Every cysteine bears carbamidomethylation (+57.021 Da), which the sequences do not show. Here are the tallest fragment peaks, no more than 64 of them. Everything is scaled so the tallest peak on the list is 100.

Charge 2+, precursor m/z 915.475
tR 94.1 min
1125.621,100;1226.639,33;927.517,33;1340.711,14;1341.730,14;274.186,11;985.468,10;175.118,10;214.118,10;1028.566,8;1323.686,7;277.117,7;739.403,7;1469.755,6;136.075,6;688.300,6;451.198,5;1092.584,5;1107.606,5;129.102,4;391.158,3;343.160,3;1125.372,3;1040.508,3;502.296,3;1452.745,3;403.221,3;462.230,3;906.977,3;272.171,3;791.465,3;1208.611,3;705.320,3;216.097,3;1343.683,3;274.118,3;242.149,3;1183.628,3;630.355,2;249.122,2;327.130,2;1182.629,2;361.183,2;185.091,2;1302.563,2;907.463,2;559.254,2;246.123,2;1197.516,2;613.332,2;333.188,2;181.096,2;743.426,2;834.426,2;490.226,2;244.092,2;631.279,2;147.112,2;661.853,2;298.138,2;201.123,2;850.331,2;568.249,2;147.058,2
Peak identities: 175.118 is y1 | 274.186 is y2 | 502.296 is y4 | 630.355 is y5 | 927.517 is y8 | 1028.566 is y9 | 1125.621 is y10 | 1340.711 is y12 | 1469.755 is y13 | 214.118 is b3 | 361.183 is b4 | 490.226 is b5 | 705.320 is b7 | 613.332 is y5-17 | 1107.606 is y10-18 | 1323.686 is y12-17 | 661.853 is y12-18^2 | 333.188 is a4 | 462.230 is a5 | 185.091 is internal PS | 201.123 is internal SL | 216.097 is internal NT | 242.149 is internal LQ | 244.092 is internal EN | 249.122 is internal FE-28 | 277.117 is internal FE | 391.158 is internal FEN
Leading candidate: GGVFENTPTPSLQVEVR (99%)
Modified residues: none
Chemical formula: C80H128N22O27
Share of listed intensity explained: 61%
Backbone bonds with an ion: 10 of 16
Protein: LIM zinc-binding domain-containing protein (MEDL_68102, A0A8S3VFX6)
Protein positions: 458-474
Protein's organism: Mytilus edulis
Order not fixed by the main ion series: G1-V3, N6-T7, P10-L12, V14-E15

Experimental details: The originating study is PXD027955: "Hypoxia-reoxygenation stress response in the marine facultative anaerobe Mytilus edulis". The sample material stems from Mytilus edulis. Recorded for this sample: material: digestive gland mitochondria; extract: phosphoprotein enrichment; treatment: hypoxia-reoxygenation (10 min anoxia, 15 min reoxygenation). Digestion enzyme: trypsin. Instrument | Q Exactive.